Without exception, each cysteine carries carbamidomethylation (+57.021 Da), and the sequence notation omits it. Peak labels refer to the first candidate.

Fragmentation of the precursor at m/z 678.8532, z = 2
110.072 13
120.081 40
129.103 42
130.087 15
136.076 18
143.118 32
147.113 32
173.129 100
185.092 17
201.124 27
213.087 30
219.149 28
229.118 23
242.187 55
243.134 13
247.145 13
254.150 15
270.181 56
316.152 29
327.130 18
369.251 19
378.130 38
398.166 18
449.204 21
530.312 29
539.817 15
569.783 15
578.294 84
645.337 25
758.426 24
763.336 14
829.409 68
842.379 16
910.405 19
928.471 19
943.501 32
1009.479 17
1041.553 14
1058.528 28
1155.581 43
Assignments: y7 829.409 | y8 928.471 | y9 1041.553 | b3 316.152
Suggested sequence: TDVIVPEEGELR, 0.60 / another sequence or form, 0.40

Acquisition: Source species: Saccharomyces cerevisiae. Proteins were subjected to digestion with trypsin. The fragmentation method was HCD, and the measurements were made on Q Exactive HF.